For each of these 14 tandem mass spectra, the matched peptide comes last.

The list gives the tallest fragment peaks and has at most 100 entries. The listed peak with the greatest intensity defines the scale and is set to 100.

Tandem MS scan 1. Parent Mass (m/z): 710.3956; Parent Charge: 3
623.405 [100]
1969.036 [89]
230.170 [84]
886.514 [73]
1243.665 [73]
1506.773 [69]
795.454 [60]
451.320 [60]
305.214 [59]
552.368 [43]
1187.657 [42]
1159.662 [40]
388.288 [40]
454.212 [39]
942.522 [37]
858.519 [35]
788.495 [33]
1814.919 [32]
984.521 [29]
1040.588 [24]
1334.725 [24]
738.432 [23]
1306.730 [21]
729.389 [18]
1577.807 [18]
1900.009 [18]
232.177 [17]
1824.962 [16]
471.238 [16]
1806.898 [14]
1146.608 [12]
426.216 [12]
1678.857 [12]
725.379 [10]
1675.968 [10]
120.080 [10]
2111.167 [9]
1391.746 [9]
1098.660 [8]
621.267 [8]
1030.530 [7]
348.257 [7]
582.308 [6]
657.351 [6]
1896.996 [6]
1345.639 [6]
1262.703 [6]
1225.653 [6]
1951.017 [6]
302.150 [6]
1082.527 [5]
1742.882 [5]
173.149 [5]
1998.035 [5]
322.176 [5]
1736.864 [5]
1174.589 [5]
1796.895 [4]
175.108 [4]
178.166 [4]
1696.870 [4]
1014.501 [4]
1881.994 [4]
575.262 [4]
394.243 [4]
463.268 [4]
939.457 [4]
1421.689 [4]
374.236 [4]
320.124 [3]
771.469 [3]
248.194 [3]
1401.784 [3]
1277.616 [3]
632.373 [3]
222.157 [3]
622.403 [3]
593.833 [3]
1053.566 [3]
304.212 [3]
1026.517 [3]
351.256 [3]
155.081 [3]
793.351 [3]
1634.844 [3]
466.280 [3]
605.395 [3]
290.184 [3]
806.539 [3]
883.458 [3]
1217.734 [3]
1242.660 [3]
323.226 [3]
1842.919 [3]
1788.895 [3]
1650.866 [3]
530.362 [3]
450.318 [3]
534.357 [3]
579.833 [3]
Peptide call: [+304.2071]-C[+45.9877]K[+304.2071]PGFFGDATK[+304.2071], high, 90%
Ion assignments: immonium F (120.080); PG internal (155.081); PGF internal (302.150); intact tag (305.214); FGD internal (320.124); a1 (426.216); y1 (451.320); b1 (454.212); K[+304.2071]P internal (530.362); y2-H2O (534.357); y2 (552.368); y3-H2O (605.395); PGFFGD internal (621.267); y3 (623.405); y4 (738.432); y5 (795.454); a2 (858.519); b2 (886.514); y6 (942.522); b4 (1040.588); y8 (1146.608); a5 (1159.662); b5 (1187.657); y9-H2O (1225.653); y9 (1243.665); a6 (1306.730); b6 (1334.725); b7 (1391.746); b8 (1506.773); b9 (1577.807); a10 (1650.866); y10 (1675.968); b10 (1678.857)

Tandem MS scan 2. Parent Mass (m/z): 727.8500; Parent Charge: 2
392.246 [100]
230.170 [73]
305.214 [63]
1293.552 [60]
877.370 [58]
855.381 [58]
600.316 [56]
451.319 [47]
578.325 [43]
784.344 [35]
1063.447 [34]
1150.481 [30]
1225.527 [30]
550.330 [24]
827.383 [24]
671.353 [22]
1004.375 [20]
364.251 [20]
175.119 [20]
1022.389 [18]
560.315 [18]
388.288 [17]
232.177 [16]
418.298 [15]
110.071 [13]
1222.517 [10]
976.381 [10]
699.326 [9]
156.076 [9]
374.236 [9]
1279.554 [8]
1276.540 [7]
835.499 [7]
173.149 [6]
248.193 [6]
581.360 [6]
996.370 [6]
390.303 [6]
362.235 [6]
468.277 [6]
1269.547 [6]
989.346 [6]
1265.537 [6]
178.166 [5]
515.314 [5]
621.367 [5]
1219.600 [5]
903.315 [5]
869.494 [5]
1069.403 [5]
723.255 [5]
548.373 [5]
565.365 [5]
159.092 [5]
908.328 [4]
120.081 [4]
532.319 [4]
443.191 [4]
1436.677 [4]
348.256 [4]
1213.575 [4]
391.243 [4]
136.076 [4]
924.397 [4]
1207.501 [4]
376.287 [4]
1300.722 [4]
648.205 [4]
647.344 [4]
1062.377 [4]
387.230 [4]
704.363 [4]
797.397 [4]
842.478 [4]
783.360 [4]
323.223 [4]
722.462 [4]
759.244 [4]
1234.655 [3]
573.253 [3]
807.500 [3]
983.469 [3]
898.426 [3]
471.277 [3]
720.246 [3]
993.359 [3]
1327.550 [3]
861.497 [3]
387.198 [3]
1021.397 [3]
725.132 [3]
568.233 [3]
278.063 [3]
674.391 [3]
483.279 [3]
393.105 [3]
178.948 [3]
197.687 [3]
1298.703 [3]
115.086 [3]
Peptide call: [+304.2071]-SWC[+45.9877]GAC[+45.9877]K[+304.2071], high, 90%
Ion assignments: immonium W (159.092); C[+45.9877]GA internal (278.063); intact tag (305.214); a1 (364.251); b1 (392.246); WC[+45.9877]G internal (393.105); y1 (451.319); a2 (550.330); b2-H2O (560.315); b2 (578.325); y2 (600.316); y3 (671.353); a3 (699.326); b4 (784.344); a5 (827.383); b5 (855.381); y5 (877.370); a6 (976.381); b6 (1004.375); y6 (1063.447)

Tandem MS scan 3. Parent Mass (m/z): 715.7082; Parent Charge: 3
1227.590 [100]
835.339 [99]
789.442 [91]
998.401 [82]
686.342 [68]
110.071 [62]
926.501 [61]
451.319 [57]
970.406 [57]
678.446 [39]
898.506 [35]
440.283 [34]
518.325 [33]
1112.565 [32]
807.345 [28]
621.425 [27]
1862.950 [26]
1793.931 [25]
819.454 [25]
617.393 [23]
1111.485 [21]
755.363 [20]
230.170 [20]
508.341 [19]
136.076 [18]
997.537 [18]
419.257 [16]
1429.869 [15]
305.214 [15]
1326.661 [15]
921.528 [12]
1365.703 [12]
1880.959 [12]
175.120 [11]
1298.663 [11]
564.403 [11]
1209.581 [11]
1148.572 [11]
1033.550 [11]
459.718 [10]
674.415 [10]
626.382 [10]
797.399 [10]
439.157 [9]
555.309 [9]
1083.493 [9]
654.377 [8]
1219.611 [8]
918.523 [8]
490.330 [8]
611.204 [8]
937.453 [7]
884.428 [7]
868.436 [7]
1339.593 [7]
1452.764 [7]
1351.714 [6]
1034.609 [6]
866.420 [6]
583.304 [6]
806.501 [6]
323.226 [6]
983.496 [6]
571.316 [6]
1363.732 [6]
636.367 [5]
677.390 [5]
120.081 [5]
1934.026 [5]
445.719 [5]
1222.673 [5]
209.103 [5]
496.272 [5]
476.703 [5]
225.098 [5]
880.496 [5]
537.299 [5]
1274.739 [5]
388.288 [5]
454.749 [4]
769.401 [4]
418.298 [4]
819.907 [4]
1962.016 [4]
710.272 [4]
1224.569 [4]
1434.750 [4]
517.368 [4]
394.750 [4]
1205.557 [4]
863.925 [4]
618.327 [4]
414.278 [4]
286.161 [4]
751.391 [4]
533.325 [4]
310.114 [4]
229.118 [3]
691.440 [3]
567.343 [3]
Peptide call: [+304.2071]-HEDC[+45.9877]YILDQGGLK[+304.2071], high, 90%
Ion assignments: immonium H (110.071); immonium Y (136.076); b2 2+ (286.161); intact tag (305.214); a1 (414.278); y1 (451.319); y2 (564.403); b2 (571.316); y3 (621.425); y4 (678.446); b3 (686.342); y5 (806.501); a4 (807.345); b4 (835.339); y6 (921.528); a5 (970.406); b5 (998.401); y7 (1034.609); a6 (1083.493); b6 (1111.485); b7 (1224.569); b8 (1339.593)

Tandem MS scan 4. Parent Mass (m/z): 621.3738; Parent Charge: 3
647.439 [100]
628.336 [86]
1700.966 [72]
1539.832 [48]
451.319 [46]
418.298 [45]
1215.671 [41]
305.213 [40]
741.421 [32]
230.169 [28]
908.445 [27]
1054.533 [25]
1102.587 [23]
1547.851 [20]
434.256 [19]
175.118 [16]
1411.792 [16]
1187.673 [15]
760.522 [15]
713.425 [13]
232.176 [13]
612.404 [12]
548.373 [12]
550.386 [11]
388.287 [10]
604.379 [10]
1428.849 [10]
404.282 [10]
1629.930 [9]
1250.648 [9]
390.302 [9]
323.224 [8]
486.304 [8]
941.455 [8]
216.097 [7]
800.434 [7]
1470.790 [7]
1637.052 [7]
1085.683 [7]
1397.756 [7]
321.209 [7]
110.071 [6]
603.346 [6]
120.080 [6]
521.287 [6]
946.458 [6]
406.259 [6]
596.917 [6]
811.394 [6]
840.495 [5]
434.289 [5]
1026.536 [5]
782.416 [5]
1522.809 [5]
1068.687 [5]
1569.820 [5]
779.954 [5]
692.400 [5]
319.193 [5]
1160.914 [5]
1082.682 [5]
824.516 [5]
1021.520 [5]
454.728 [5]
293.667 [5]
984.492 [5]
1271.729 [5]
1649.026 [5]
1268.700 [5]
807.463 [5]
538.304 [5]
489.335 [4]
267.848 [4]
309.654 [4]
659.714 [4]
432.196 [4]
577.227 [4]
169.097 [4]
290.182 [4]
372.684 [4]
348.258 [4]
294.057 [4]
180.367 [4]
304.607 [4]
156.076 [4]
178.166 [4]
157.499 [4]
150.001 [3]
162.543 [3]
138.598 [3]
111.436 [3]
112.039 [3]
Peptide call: [+304.2071]-ESC[+45.9877]K[+304.2071]LPVK[+304.2071], high, 90%
Ion assignments: intact tag (305.213); a1 (406.259); b1 (434.256); y1-NH3 (434.289); y1 (451.319); b2 (521.287); y2 (550.386); y5 2+ (596.917); y3 (647.439); y4 (760.522); SC[+45.9877]K[+304.2071]L internal (782.416); b4 (1102.587); a5 (1187.673); b5 (1215.671); b7 (1411.792); y7 (1428.849)

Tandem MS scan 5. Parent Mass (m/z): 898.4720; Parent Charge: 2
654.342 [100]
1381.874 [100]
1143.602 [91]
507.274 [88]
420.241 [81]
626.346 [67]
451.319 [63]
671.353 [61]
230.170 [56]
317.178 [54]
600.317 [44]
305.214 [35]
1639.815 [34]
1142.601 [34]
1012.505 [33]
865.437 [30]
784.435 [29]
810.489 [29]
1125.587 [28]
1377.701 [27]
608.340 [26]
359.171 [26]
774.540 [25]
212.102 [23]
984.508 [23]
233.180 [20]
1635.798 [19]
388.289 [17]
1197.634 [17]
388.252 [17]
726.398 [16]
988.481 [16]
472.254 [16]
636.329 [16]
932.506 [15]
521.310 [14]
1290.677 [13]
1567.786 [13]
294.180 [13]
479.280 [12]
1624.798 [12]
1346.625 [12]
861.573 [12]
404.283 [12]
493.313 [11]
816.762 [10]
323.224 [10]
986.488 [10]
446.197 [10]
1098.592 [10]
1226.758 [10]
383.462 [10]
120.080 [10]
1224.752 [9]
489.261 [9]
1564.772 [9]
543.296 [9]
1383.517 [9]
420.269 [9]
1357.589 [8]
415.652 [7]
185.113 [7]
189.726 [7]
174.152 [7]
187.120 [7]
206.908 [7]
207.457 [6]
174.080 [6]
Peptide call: [+304.2071]-DSFPNFLAC[+45.9877]K[+304.2071], high, 90%
Ion assignments: immonium F (120.080); PN internal (212.102); intact tag (305.214); FPN internal (359.171); b1 (420.241); y1 (451.319); PNFL internal (472.254); a2 (479.280); b2-H2O (489.261); b2 (507.274); PNFLA internal (543.296); y2 (600.317); a3 (626.346); b3-H2O (636.329); b3 (654.342); y3 (671.353); y4 (784.435); b5 (865.437); a6 (984.508); b6 (1012.505); b7 (1125.587); y7 (1142.601)

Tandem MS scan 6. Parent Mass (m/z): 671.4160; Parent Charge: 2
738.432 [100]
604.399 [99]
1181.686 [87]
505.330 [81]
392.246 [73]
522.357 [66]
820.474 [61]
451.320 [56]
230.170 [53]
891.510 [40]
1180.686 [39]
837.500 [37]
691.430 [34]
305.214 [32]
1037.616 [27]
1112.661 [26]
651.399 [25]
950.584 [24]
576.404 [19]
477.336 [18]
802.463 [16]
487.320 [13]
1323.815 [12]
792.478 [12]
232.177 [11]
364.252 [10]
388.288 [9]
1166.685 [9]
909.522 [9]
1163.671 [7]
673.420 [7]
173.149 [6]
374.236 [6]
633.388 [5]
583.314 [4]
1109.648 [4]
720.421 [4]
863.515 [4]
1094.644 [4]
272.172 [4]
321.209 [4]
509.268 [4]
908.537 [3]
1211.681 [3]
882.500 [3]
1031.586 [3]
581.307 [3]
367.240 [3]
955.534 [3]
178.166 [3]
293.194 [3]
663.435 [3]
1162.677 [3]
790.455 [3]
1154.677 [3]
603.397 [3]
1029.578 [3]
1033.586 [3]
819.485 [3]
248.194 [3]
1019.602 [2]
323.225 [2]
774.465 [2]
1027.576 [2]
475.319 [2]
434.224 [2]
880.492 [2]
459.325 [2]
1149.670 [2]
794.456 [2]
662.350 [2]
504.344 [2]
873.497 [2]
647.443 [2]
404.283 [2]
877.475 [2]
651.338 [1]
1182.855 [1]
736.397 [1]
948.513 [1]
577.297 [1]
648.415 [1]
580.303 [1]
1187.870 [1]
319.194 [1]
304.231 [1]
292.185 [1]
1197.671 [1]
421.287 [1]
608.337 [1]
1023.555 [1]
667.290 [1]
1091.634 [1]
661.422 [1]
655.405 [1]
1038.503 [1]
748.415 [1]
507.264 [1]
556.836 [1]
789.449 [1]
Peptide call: (+304.21)-SLVSEAK(+304.21), very high, 99%
Bond coverage: 6 of 6
Ion assignments: intact tag (305.214); a1 (364.252); b1 (392.246); y1 (451.320); a2 (477.336); b2-H2O (487.320); y2-H2O (504.344); b2 (505.330); y2 (522.357); a3 (576.404); b3 (604.399); y3-H2O (633.388); y3 (651.399); a4 (663.435); b4-H2O (673.420); b4 (691.430); y4-H2O (720.421); y4 (738.432); a5 (792.478); b5-H2O (802.463); y5-H2O (819.485); b5 (820.474); y5 (837.500); a6 (863.515); b6-H2O (873.497); b6 (891.510); y6 (950.584)

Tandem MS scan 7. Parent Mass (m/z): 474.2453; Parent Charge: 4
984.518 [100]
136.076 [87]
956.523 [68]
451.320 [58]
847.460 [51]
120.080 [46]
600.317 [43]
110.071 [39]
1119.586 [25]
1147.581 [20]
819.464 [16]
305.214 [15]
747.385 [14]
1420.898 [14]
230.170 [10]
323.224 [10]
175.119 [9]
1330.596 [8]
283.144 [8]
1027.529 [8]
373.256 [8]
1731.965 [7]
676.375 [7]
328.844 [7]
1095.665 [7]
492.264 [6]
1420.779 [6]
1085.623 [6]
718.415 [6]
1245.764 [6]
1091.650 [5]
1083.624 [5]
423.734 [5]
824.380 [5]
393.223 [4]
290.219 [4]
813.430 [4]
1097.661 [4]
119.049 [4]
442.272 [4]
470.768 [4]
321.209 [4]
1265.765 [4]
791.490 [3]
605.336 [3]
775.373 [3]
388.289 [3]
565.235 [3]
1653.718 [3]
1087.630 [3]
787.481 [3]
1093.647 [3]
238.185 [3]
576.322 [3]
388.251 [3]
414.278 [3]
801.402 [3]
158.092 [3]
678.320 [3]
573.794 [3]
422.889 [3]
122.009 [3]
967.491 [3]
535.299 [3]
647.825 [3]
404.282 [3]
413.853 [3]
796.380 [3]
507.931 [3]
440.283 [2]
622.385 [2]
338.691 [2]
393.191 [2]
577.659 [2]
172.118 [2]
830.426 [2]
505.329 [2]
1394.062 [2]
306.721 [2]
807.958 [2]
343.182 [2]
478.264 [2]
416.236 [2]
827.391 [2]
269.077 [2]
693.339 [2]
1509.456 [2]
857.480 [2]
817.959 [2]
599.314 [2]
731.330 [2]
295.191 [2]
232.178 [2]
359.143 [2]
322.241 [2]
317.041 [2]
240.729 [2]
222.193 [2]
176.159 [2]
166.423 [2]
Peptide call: [+304.2071]-QREEHYFC[+45.9877]K[+304.2071], high, 90%
Ion assignments: immonium H (110.071); immonium F (120.080); immonium Y (136.076); b2 2+ (295.191); intact tag (305.214); b5 3+ (328.844); y1 (451.320); y2 (600.317); b7 2+ (647.825); b3 (718.415); y3 (747.385); a4 (819.464); b4-NH3 (830.426); b4 (847.460); a5 (956.523); b5-NH3 (967.491); b5 (984.518); a6 (1119.586); b6 (1147.581)

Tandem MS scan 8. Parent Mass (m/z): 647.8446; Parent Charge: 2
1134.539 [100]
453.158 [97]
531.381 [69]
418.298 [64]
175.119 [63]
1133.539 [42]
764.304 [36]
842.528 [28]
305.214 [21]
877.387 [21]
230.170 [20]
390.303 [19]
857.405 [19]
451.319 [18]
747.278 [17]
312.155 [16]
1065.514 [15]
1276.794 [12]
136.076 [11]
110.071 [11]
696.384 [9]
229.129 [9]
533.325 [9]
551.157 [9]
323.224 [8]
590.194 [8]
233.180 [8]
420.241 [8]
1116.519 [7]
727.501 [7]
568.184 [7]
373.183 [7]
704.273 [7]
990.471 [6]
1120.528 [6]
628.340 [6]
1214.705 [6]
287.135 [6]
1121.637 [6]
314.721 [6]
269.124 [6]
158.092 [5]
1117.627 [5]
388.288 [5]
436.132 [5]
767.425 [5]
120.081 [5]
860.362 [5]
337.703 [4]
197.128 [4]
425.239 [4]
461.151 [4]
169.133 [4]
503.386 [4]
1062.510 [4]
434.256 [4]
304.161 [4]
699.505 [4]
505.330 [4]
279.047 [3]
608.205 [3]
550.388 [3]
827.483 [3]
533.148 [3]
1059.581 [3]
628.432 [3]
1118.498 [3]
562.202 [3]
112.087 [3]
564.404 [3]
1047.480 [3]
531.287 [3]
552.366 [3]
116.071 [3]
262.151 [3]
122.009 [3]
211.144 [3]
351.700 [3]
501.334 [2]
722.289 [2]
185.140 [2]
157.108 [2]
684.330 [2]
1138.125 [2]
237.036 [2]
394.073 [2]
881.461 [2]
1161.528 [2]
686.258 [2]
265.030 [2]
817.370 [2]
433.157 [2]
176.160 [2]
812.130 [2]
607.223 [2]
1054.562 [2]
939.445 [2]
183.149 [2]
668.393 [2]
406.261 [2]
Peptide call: [+304.2071]-LLPVDC[+45.9877]ER, high, 90%
Ion assignments: immonium R-NH3 (112.087); y1-H2O (157.108); y1-NH3 (158.092); PV-CO internal (169.133); y1 (175.119); LP-CO internal (183.149); PV internal (197.128); LP internal (211.144); DC[+45.9877]-CO internal (237.036); DC[+45.9877] internal (265.030); C[+45.9877]E internal (279.047); y2-NH3 (287.135); y2 (304.161); intact tag (305.214); PVD internal (312.155); a1 (390.303); DC[+45.9877]E internal (394.073); b1 (418.298); LPVD internal (425.239); y3-NH3 (436.132); y3 (453.158); PVDC[+45.9877] internal (461.151); a2 (503.386); b2 (531.381); y4-NH3 (551.157); y4 (568.184); PVDC[+45.9877]E internal (590.194); b3 (628.432); a4 (699.505); b4 (727.501); y6-NH3 (747.278); y6 (764.304); b5 (842.528); y7-NH3 (860.362); y7 (877.387)

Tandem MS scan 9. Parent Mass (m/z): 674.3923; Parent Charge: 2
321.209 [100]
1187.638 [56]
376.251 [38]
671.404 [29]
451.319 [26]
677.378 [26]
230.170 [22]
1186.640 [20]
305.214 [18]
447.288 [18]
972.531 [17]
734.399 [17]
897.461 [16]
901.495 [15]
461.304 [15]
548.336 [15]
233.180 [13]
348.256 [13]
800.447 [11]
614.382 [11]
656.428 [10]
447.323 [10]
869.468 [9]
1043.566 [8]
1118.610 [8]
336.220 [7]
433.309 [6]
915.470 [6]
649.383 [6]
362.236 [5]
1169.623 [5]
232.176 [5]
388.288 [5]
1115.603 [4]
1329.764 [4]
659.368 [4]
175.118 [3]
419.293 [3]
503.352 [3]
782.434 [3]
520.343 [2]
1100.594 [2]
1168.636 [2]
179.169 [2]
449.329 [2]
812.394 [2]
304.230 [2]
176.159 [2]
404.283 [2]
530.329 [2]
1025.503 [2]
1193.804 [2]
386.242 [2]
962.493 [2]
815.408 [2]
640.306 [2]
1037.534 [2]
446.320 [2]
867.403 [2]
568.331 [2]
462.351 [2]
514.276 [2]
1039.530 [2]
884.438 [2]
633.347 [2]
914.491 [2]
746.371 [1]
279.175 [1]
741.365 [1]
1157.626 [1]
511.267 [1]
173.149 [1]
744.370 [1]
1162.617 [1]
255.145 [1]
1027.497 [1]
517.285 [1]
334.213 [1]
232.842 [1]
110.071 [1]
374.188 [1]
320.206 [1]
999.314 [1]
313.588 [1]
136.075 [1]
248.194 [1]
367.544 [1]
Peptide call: (+304.21)-AATEGYK(+304.21), very high, 99%
Bond coverage: 6 of 6
Ion assignments: immonium Y (136.075); intact tag (305.214); a1 (348.256); b1 (376.251); a2 (419.293); y1-H2O (433.309); b2 (447.288); y1 (451.319); a3 (520.343); b3-H2O (530.329); b3 (548.336); y2 (614.382); a4 (649.383); b4-H2O (659.368); y3 (671.404); b4 (677.378); b5 (734.399); y4-H2O (782.434); y4 (800.447); a6 (869.468); b6 (897.461); y5 (901.495); y6 (972.531)

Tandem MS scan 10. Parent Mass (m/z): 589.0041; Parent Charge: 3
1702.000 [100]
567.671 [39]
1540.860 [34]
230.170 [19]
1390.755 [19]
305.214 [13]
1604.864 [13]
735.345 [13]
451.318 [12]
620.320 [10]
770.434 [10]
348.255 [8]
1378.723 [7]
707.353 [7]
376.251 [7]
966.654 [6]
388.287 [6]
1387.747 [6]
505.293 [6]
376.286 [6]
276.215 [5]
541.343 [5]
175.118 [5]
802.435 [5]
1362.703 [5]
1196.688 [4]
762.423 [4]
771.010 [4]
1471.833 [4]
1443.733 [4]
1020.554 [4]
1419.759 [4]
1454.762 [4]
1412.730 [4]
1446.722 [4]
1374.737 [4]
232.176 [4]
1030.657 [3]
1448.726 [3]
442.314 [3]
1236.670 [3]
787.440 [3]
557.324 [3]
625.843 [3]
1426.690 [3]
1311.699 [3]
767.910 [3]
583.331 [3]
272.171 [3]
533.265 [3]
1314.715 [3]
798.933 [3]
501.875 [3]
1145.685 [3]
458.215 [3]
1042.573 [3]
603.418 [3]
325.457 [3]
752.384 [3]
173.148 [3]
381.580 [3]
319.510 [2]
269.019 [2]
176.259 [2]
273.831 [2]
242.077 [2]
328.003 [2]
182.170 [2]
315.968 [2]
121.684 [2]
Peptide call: (+304.21)-AEDDM(+15.99)K(+304.21)K(+304.21), high, 90%
Bond coverage: 6 of 6
Ion assignments: intact tag (305.214); a1 (348.255); b1 (376.251); y2 2+ (442.314); y1 (451.318); b2 (505.293); precursor-CH4SO 3+ (567.671); precursor-NH3 3+ (583.331); b3 (620.320); a4 (707.353); b4 (735.345); y3-CH4SO (966.654); y3 (1030.657); y4 (1145.685)

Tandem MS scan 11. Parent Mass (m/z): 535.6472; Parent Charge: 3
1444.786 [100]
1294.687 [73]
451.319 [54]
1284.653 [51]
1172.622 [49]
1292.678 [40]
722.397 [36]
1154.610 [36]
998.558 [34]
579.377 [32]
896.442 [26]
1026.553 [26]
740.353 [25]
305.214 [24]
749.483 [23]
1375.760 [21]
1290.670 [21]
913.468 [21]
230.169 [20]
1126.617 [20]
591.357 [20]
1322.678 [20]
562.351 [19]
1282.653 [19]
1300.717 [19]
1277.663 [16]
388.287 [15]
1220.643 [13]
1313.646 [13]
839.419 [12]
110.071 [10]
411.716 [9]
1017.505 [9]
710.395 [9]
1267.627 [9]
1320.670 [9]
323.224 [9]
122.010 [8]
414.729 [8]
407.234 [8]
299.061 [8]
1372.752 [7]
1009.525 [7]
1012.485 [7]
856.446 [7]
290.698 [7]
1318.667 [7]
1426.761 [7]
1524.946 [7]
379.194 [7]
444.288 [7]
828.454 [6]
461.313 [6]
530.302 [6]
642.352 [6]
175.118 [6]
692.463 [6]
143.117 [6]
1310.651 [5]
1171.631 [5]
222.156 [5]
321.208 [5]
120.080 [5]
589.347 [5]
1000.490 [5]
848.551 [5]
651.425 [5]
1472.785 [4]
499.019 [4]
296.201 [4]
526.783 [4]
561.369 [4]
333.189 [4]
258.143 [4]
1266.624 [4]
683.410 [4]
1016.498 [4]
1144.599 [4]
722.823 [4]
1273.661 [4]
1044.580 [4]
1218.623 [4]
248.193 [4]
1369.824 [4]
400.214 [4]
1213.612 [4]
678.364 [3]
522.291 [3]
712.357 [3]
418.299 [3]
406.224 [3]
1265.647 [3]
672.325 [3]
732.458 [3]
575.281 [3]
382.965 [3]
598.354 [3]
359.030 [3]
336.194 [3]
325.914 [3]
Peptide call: [+304.2071]-RFC[+45.9877]VGLQK[+304.2071], high, 90%
Ion assignments: immonium F (120.080); intact tag (305.214); y6 3+ (333.189); b3 2+ (379.194); y1 (451.319); b1 (461.313); y2-H2O (561.369); y2-NH3 (562.351); y2 (579.377); b2-NH3 (591.357); y3 (692.463); y4-NH3 (732.458); b3-NH3 (740.353); y4 (749.483); a4 (828.454); b4-NH3 (839.419); y5 (848.551); b4 (856.446); b5-NH3 (896.442); b5 (913.468); a6 (998.558); b6-NH3 (1009.525); b6 (1026.553); a7 (1126.617); b7 (1154.610)

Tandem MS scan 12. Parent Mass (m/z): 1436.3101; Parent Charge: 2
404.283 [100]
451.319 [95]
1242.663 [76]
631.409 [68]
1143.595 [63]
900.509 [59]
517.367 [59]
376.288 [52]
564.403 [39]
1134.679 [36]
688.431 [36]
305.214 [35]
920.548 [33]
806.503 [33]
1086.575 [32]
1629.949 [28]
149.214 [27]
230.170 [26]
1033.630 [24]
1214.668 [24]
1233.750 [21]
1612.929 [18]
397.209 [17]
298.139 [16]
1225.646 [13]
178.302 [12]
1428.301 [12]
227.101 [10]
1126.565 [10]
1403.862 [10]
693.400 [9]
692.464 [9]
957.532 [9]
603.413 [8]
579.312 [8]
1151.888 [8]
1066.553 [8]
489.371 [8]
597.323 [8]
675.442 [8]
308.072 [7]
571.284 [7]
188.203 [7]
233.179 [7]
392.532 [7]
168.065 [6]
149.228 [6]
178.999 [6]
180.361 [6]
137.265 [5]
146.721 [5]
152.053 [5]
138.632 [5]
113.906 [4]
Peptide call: (+304.21)-VLNGPDGEGVPEAVVTLNNQIK(+304.21), very high, 99%
Bond coverage: 18 of 21
Ion assignments: PE internal (227.101); PEA internal (298.139); intact tag (305.214); a1 (376.288); VPEA internal (397.209); b1 (404.283); y1 (451.319); a2 (489.371); b2 (517.367); y2 (564.403); PEAVVT internal (597.323); a3 (603.413); b3 (631.409); b4 (688.431); y3 (692.464); y4 (806.503); b6 (900.509); y5 (920.548); b7 (957.532); y6 (1033.630); b8 (1086.575); b9-NH3 (1126.565); y7 (1134.679); b9 (1143.595); a10 (1214.668); b10-NH3 (1225.646); y8 (1233.750); b10 (1242.663); y10 (1403.862); y12-NH3 (1612.929); y12 (1629.949)

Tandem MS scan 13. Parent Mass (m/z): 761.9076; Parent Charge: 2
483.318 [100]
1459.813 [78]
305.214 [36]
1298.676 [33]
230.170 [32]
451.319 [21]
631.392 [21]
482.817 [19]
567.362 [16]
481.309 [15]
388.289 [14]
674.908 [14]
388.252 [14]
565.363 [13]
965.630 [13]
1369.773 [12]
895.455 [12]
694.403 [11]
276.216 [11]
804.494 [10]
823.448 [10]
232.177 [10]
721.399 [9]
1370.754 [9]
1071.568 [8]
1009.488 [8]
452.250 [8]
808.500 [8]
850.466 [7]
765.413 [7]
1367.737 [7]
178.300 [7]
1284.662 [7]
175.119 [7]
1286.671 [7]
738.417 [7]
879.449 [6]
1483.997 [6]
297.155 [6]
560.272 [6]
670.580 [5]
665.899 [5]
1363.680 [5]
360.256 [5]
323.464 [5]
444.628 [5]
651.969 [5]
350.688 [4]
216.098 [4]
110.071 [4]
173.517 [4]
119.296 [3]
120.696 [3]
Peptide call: (+304.21)-M(+15.99)FTEENK(+304.21), high, 90%
Bond coverage: 5 of 6
Ion assignments: intact tag (305.214); y1 (451.319); b1 (452.250); y2 (565.363); y3 (694.403); b4-CH4SO (765.413); y4 (823.448); y6 (1071.568)

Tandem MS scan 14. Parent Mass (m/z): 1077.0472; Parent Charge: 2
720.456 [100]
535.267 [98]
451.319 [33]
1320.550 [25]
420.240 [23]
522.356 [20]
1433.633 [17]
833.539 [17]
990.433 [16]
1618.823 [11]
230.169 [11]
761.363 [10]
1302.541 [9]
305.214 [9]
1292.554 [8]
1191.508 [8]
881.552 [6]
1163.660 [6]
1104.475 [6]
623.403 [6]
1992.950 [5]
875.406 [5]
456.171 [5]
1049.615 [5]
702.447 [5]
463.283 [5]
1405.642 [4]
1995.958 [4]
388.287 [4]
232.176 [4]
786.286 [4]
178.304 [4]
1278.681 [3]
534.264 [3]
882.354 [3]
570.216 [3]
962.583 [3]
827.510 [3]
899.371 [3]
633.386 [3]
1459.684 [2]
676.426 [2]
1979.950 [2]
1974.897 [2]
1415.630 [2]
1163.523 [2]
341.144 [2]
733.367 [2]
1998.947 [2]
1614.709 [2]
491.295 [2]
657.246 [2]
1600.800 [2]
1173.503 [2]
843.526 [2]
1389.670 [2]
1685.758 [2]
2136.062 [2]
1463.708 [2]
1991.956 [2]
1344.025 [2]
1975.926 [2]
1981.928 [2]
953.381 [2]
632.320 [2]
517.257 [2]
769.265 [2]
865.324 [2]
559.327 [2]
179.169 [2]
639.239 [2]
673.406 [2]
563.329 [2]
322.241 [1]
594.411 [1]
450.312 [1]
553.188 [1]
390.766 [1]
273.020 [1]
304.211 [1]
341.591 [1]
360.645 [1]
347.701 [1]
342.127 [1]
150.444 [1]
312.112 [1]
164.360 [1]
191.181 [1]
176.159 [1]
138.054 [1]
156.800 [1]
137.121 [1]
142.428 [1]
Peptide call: (+304.21)-DDPENDNSELPTAK(+304.21), very high, 99%
Bond coverage: 13 of 13
Ion assignments: intact tag (305.214); PEN internal (341.144); DPE internal (342.127); b1 (420.240); y1 (451.319); DPEN internal (456.171); b2-H2O (517.257); y2 (522.356); b2 (535.267); PENDN internal (570.216); y3 (623.403); b3 (632.320); PENDNS internal (657.246); y4-H2O (702.447); y4 (720.456); a4 (733.367); b4 (761.363); y5 (833.539); b5 (875.406); y6 (962.583); b6 (990.433); y7 (1049.615); b7 (1104.475); y8 (1163.660); b8-H2O (1173.503); b8 (1191.508); y9 (1278.681); a9 (1292.554); b9-H2O (1302.541); b9 (1320.550); a10 (1405.642); b10-H2O (1415.630); b10 (1433.633); y12-H2O (1600.800); b12-NH3 (1614.709); y12 (1618.823); b13-NH3 (1685.758)

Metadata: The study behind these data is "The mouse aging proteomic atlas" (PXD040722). Sample species: Mus musculus. The peptides result from digestion with trypsin. Instrument | Orbitrap Fusion Lumos.